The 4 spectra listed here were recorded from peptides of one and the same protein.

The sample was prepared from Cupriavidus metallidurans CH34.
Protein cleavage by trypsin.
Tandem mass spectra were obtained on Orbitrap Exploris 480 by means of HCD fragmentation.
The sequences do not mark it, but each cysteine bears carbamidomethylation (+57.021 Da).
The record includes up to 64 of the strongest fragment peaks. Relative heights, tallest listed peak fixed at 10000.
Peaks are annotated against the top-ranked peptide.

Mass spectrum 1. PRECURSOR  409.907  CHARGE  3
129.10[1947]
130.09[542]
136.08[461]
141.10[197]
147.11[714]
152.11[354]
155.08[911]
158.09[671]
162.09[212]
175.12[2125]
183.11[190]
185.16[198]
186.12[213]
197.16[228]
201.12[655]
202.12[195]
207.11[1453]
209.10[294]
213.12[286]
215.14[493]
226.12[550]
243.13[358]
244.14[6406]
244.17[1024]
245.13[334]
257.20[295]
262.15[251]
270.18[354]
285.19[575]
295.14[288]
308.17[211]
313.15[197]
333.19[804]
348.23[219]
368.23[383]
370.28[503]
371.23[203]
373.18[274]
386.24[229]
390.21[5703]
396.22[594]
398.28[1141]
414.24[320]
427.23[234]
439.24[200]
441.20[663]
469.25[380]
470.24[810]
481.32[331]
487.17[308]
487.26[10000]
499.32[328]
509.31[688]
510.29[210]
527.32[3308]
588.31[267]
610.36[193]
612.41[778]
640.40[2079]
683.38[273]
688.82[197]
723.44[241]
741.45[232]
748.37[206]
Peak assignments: y1 175.12 | y2 262.15 | y3 333.19 | y4 390.21 | y5 487.26 | y5²⁺ 244.14 | y6 588.31 | b2 186.12 | b3 285.19 | b4 398.28 | b5 527.32 | b6 640.40 | b7 741.45 | b7²⁺ 371.23 | y1-NH3 158.09 | y2-NH3 245.13 | y4-NH3 373.18 | y5-H2O 469.25 | y5-NH3 470.24 | y7-H2O 683.38 | b5-H2O 509.31 | b5-NH3 510.29 | b7-H2O 723.44 | a3 257.20 | a4 370.28 | a5 499.32 | a6 612.41 | int(PG) 155.08 | int(LT) 215.14 | int(PGA) 226.12 | int(IE) 243.13 | int(GVI) 270.18 | int(PGAS) 313.15
Proposed peptides:
1. KGVIELTPGASR - 99%

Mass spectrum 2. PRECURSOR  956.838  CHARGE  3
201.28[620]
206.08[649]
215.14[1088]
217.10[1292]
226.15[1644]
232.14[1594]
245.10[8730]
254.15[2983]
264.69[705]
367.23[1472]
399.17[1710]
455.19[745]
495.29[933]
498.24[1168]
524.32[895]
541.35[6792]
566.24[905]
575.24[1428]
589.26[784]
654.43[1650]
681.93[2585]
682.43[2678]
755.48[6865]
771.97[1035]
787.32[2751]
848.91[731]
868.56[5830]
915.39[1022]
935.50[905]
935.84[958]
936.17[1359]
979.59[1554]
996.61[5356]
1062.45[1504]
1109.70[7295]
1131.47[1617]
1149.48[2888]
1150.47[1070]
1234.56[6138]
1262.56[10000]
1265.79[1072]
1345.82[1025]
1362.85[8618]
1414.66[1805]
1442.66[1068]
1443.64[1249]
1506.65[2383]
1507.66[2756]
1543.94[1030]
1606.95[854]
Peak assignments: y2 232.14 | y5 541.35 | y6 654.43 | y7 755.48 | y8 868.56 | y10 1109.70 | y12 1265.79 | y13 1362.85 | y13²⁺ 681.93 | y15 1606.95 | b5 575.24 | b7 787.32 | b9 1062.45 | b10 1149.48 | b11 1262.56 | b13 1506.65 | y5-NH3 524.32 | y9-NH3 979.59 | y13-NH3 1345.82 | b10-H2O 1131.47 | b10-H2O²⁺ 566.24 | b13-CH4SO 1442.66 | a11 1234.56 | precursor-CH4SO³⁺ 935.50 | int(LT) 215.14 | int(PM[+15.9949]-CO) 217.10 | int(PM[+15.9949]) 245.10 | int(PGV) 254.15 | int(PGVL) 367.23 | int(PM[+15.9949]PG) 399.17 | int(PGVLQ) 495.29 | int(PM[+15.9949]PGV) 498.24 | y13²⁺ iso1 682.43 | b13 iso1 1507.66
Proposed peptides:
1. SDSERPDQFSLPM[+15.9949]PGVLQLTLPLVGR - 99%

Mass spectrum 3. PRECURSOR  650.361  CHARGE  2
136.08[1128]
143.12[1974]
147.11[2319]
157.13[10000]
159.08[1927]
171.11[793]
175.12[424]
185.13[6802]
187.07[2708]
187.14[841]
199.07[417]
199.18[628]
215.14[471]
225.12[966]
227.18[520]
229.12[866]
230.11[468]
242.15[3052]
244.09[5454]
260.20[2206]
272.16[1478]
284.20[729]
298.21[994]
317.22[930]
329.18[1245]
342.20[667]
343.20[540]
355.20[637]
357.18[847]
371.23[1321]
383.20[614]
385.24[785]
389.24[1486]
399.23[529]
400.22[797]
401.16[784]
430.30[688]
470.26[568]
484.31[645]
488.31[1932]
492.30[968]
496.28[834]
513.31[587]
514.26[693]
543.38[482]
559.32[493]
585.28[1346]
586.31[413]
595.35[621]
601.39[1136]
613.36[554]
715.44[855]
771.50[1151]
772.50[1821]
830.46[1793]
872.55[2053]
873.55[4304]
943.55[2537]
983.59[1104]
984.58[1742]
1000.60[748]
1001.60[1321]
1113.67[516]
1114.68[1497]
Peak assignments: y1 147.11 | y3 317.22 | y4 430.30 | y5 543.38 | y7 715.44 | y8 830.46 | y9 943.55 | b2 187.07 | b3 244.09 | b4 357.18 | b5 470.26 | a2 159.08 | a4 329.18 | int(AGI) 242.15 | int(GIL) 284.20 | int(ILD) 342.20 | int(GILD) 399.23
Proposed peptides:
1. DAGILDGDLLAVK - 99%
Probably co-isolated: AILQTGLIVELK (2+, m/z 649.41): b2 185.13 | y2 260.20 | b3 298.21 | y3 389.24 | y4 488.31 | y5 601.39 | y8 872.55 | y9 1000.60

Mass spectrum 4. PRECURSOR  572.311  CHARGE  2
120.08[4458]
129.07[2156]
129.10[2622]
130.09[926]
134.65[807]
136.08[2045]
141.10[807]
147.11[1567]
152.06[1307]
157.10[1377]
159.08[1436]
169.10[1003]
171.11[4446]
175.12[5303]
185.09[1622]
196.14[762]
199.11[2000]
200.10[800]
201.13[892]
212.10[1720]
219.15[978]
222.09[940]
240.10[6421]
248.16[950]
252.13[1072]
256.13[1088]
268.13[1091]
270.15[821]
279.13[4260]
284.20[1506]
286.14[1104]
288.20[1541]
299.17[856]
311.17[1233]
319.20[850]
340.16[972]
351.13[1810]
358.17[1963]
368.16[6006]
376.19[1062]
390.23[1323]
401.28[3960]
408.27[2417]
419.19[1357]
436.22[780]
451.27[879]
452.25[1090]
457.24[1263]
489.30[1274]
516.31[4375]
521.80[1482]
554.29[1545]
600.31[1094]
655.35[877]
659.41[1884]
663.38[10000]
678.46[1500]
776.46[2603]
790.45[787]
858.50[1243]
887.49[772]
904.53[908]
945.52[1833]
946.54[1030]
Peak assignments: y1 175.12 | y2 288.20 | y3 401.28 | y4 516.31 | y5 663.38 | y6 776.46 | y7 904.53 | b2 240.10 | b3 368.16 | y7-NH3 887.49 | b2-H2O 222.09 | b3-NH3 351.13 | a2 212.10 | a3 340.16 | int(IFD) 376.19 | imm(F) 120.08
Proposed peptides:
1. [-17.0265]-QQQIFDLIR - 99%

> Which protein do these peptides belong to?
LexA repressor (lexA, Q1LLW6).

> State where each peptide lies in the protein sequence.
QQQIFDLIR (8-16), KGVIELTPGASR (53-64), SDSERPDQFSLPMPGVLQLTLPLVGR (73-98), DAGILDGDLLAVK (139-151).

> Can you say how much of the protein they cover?
28%, that is 60 of 218 residues.